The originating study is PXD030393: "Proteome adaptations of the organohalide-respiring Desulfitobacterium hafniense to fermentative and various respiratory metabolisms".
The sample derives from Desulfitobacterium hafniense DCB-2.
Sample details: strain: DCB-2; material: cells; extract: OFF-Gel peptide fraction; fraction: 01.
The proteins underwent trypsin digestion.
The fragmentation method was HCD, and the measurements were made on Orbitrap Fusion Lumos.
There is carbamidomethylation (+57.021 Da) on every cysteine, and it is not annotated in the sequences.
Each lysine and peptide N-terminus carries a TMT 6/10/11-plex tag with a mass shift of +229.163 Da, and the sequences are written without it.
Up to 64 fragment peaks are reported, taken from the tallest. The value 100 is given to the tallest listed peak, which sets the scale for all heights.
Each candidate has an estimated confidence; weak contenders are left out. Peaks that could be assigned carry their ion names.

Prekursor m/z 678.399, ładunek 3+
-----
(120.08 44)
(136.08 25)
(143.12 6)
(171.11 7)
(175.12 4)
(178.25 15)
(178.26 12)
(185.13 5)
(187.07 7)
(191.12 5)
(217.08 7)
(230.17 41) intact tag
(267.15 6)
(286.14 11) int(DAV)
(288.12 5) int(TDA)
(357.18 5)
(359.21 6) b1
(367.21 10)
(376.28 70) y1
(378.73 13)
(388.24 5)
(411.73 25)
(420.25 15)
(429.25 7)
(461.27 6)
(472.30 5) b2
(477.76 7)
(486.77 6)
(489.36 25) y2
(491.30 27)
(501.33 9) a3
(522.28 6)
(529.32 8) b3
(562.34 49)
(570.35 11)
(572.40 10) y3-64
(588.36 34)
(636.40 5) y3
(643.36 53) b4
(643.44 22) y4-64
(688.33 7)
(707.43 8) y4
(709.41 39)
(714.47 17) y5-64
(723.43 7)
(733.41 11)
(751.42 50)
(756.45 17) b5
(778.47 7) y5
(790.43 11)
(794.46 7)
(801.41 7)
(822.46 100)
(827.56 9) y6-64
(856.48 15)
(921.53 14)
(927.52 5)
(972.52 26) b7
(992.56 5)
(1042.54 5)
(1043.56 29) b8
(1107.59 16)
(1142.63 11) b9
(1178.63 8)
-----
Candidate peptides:
1. ELGNITDAVLAAM[Oxidation]LK (very high)
Elemental formula: C84[13C]8H159N19[15N]2O27S; Theoretical neutral mass: 2032.1644 Da; Explained intensity: 37%; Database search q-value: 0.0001; Protein: Transcriptional regulator, HxlR family (Dhaf_0518, B8FUT9); Residues: 48-62; Species: Desulfitobacterium hafniense; Neutral mass: 2032.175 Da; Stretches of unproven order: T6-D7